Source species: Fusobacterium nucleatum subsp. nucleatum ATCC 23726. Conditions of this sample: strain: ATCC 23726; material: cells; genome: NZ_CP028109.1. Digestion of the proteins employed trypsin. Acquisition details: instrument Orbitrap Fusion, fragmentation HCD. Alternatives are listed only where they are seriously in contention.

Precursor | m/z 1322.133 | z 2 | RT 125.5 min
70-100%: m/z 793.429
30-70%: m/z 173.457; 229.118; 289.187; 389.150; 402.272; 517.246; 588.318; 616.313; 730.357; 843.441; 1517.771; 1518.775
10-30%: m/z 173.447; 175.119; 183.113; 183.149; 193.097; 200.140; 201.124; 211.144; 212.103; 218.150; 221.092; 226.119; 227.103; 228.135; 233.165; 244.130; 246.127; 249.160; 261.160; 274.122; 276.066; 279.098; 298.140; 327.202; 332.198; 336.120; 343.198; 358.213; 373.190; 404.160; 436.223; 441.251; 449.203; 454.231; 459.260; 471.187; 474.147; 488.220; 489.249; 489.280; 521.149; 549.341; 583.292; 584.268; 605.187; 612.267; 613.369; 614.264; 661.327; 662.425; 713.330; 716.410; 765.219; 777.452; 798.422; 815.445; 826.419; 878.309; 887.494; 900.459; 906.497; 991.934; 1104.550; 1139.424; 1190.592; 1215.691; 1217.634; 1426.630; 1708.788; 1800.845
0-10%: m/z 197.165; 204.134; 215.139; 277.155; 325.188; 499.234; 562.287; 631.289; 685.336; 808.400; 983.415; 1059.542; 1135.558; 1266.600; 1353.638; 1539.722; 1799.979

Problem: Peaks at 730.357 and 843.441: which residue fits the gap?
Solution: A gap of 113.084 fits leucine or isoleucine (L/I), residue mass 113.084.

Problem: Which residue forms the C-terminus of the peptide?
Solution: That is lysine (K).

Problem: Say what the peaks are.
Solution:
m/z 218.150: y2 +AK
m/z 289.187: y3 +A
m/z 402.272: y4 +L
m/z 549.341: y5 +F
m/z 662.425: y6 +L
m/z 777.452: y7 +D
m/z 906.497: y8 +E
m/z 1135.558: y10 +ND
m/z 1266.600: y11 +M
m/z 1426.630: y12 +C[Carbamidomethyl]
m/z 1539.722: y13 +L
m/z 1800.845: y16 +GGF
m/z 244.130: b2 +KD
m/z 404.160: b3 +C[Carbamidomethyl]
m/z 517.246: b4 +L
m/z 616.313: b5 +V
m/z 730.357: b6 +N
m/z 843.441: b7 +I
m/z 900.459: b8 +G
m/z 1104.550: b10 +GF
m/z 1217.634: b11 +L
m/z 200.140: y2-18
m/z 201.124: y2-17
m/z 226.119: b2-18
m/z 227.103: b2-17
m/z 499.234: b4-18
m/z 713.330: b6-17
m/z 826.419: b7-17
m/z 489.249: a4
m/z 588.318: a5
m/z 815.445: a7
m/z 228.135: IGG internal
m/z 327.202: LVN internal
m/z 332.198: FLA internal
m/z 373.190: C[Carbamidomethyl]LV internal
m/z 389.150: DC[Carbamidomethyl]L internal
m/z 474.147: NDED internal
m/z 488.220: DC[Carbamidomethyl]LV internal
m/z 521.149: C[Carbamidomethyl]MND internal

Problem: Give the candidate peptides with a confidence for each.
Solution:
- KDC[Carbamidomethyl]LVNIGGFLC[Carbamidomethyl]MNDEDLFLAAK - 99%

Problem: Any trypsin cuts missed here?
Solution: The enzyme failed to cut after K1, giving a count of 1.